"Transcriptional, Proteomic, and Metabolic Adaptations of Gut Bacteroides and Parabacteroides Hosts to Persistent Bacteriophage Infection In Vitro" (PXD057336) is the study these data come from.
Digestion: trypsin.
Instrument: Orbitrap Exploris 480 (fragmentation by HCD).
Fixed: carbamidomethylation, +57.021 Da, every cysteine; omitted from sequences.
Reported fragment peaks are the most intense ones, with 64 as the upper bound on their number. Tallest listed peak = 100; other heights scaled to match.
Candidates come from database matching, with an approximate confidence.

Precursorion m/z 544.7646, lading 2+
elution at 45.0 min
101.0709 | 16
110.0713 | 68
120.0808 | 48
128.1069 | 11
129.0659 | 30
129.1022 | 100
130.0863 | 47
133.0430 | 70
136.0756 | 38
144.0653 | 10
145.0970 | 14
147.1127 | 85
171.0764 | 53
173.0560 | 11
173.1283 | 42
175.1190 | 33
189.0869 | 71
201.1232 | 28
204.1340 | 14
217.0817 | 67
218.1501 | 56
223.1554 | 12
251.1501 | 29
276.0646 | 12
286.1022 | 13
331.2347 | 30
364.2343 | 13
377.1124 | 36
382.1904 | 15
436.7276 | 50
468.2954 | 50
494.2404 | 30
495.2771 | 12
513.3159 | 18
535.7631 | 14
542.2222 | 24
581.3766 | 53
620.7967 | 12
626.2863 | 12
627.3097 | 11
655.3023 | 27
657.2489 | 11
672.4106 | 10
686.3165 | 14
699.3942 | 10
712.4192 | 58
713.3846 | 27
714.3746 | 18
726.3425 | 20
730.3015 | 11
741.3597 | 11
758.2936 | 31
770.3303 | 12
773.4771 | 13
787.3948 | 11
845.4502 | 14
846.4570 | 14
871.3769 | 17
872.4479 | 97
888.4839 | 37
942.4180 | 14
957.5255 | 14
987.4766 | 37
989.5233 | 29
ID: TDCMLHIAK (confident, 99%)
Modifications: only the fixed ones; Matched intensity: 65%; Measured neutral mass: 1087.515 Da
Annotated peaks:
| m/z | ion |
|---|---|
| 110.0713 | imm(H) |
| 129.1022 | y1-H2O |
| 130.0863 | y1-NH3 |
| 133.0430 | imm(C(cam)) |
| 147.1127 | y1 |
| 189.0869 | a2 |
| 201.1232 | y2-NH3 |
| 217.0817 | b2 |
| 218.1501 | y2 |
| 223.1554 | internal LH-CO |
| 251.1501 | internal LH |
| 276.0646 | internal DC |
| 331.2347 | y3 |
| 364.2343 | internal LHI |
| 377.1124 | b3 |
| 382.1904 | internal MLH |
| 436.7276 | y7 2+ |
| 468.2954 | y4 |
| 494.2404 | y8 2+ |
| 495.2771 | internal MLHI |
| 535.7631 | precursor-H2O 2+ |
| 542.2222 | internal CMLH |
| 581.3766 | y5 |
| 712.4192 | y6 |
| 730.3015 | a6 |
| 758.2936 | b6 |
| 871.3769 | b7 |
| 872.4479 | y7 |
| 942.4180 | b8 |
| 987.4766 | y8 |